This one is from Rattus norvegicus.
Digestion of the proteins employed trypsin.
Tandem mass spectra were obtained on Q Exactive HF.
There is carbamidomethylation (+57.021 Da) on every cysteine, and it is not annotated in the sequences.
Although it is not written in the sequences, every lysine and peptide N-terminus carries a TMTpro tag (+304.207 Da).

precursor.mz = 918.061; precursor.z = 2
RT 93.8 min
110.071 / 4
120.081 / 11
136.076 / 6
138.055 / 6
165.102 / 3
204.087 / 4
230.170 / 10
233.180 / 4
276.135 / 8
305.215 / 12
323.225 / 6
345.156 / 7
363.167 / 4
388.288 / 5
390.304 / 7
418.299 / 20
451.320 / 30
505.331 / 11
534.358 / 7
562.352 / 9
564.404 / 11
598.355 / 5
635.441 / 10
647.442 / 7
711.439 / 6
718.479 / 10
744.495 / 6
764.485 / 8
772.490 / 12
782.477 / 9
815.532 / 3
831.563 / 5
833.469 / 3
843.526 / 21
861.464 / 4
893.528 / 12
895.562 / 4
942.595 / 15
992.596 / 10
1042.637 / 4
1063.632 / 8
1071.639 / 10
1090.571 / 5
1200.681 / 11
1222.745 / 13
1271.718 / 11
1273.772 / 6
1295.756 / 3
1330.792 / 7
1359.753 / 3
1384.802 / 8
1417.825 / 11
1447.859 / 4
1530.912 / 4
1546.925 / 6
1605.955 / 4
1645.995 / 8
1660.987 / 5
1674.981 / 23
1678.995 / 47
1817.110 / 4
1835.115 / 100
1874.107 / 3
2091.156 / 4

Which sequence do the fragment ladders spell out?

For precursor m/z 918.061 and charge 2+: neutral mass 1834.107 Da.

The y series goes from the C-terminus, and its starting value is water plus a proton (19.018):
y1 451.320: +432.302 = K(+304.21)
y2 564.404: +113.084 = L/I
y3 635.441: +71.037 = A
y4 764.485: +129.044 = E
y5 893.528: +129.043 = E
y6 992.596: +99.068 = V
y7 1063.632: +71.036 = A
y9 1273.772: +210.140 = a gap that may be L/I + P (this step gives no order)
y10 1330.792: +57.020 = G
y11 1417.825: +87.033 = S
MH+ minus the last y ion: 417.29 = L/I with the terminal +304.21

We read the b series from the N-terminus, starting from a proton (1.007):
b1 418.299: +417.292 = L/I with the terminal +304.21
b2 505.331: +87.032 = S
b3 562.352: +57.021 = G
b5 772.490: +210.138 = a gap that may be L/I + P (this step gives no order)
b6 843.526: +71.036 = A
b7 942.595: +99.069 = V
b8 1071.639: +129.044 = E
b9 1200.681: +129.042 = E
b10 1271.718: +71.037 = A
b11 1384.802: +113.084 = L/I
From: last b ion; to: whole peptide (MH+ - H2O); difference: 432.30 = K(+304.21)

So far the sequence reads LSG{210.138}AVEEALK, with masses in place of the unread parts. Each L may be isoleucine.

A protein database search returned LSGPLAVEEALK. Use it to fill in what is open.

- PL: calculated 210.137, observed 210.138
Total: 1834.106 Da calculated, 1834.107 Da from the precursor.

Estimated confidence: very strong
Matched peaks: intact tag = 305.215, a1 = 390.304, b1 = 418.299, y1 = 451.320, b2 = 505.331, a3 = 534.358, b3 = 562.352, y2 = 564.404, y3 = 635.441, a5 = 744.495, y4 = 764.485, b5 = 772.490, a6 = 815.532, b6 = 843.526, y5 = 893.528, b7 = 942.595, y6 = 992.596, y7 = 1063.632, b8 = 1071.639, b9 = 1200.681, b10 = 1271.718, y9 = 1273.772, y10 = 1330.792, b11 = 1384.802, y11 = 1417.825, prec = 1835.115